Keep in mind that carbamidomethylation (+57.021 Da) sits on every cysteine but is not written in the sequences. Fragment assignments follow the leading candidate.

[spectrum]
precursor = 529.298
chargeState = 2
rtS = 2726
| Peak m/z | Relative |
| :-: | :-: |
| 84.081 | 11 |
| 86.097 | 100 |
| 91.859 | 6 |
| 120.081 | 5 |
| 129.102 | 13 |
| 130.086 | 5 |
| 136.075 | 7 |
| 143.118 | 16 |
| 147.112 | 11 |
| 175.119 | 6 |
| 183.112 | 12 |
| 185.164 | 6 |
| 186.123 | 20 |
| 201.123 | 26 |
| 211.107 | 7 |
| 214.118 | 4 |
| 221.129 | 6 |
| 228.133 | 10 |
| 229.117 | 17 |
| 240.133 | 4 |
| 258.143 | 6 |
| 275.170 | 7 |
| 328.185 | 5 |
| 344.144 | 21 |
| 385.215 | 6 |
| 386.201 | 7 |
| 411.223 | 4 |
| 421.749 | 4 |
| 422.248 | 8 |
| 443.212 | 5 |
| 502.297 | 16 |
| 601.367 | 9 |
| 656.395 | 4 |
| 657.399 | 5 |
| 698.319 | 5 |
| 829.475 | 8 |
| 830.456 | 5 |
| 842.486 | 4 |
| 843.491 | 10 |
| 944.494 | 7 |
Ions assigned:
  147.112 y1 +K
  275.170 y2 +Q
  502.297 y4 +VQ
  601.367 y5 +V
  829.475 y7 +DL
  944.494 y8 +D
  229.117 b2 +ID
  344.144 b3 +D
  129.102 y1-H2O
  130.086 y1-NH3
  258.143 y2-NH3
  385.215 y3-H2O
  386.201 y3-NH3
  211.107 b2-H2O
  201.123 a2
  228.133 int. VQ
  328.185 int. DLV
  443.212 int. DDLV
  84.081 immonium K-NH3
  86.097 immonium L/I
Assignment: IDDLVVQQK
How sure: 99%
Modified residues: none | Molecular formula: C46H80N12O16 | Calculated mass: 1056.5815 Da | Matched intensity: 68% | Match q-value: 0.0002 | Source protein: 3-hydroxy-3-methylglutaryl-coenzyme A reductase 2 (HMG2, P12684) | Position in protein: 537-545 | Protein's organism: Saccharomyces cerevisiae | Order taken from the database: V6-Q7

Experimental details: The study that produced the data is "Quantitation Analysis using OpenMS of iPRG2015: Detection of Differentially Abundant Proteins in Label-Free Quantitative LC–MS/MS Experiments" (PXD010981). Derived from Saccharomyces cerevisiae. Sample conditions: strain: S288c (ATCC 204508); material: tryptic digest of whole cells with spiked-in protein digests; spike-in mixture: sample 1. Digestion enzyme: trypsin. For these measurements the instrument was Q Exactive and fragmentation was done by HCD.